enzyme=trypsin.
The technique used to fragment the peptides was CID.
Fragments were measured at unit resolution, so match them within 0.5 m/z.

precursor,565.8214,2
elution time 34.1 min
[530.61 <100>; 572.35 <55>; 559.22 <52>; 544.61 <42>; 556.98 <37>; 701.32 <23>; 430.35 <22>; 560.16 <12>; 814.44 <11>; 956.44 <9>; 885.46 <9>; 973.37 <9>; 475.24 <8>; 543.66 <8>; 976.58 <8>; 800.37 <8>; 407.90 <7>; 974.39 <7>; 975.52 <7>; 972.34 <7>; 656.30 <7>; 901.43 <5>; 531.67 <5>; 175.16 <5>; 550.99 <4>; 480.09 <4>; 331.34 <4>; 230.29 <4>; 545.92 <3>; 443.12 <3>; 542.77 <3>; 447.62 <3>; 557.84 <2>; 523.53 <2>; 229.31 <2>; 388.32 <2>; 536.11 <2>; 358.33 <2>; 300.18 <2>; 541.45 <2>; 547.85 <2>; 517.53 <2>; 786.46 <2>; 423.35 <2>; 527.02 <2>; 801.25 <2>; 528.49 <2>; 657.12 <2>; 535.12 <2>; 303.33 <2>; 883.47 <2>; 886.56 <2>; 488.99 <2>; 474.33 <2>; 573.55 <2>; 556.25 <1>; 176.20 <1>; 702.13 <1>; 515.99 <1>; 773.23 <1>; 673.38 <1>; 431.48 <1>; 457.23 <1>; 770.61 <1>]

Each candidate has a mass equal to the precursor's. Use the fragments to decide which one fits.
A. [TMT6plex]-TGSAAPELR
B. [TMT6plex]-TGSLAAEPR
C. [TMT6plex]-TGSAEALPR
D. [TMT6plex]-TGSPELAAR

Candidate D. How many b and y ions does each candidate match? 8 for A, 8 for B, 8 for C and 13 for D.

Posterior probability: 99%
Labelled peaks: y(1) (175.16), y(3)-17 (300.18), b(2) (388.32), y(4) (430.35), y(4) isotope (431.48), b(3) (475.24), prec-18^2 (556.98), y(5) (559.22), y(5) isotope (560.16), b(4) (572.35), y(6) (656.30), y(6) isotope (657.12), b(5) (701.32), b(5) isotope (702.13), y(8) (800.37), y(8) isotope (801.25), b(6) (814.44), b(7) (885.46), b(7) isotope (886.56), b(8) (956.44)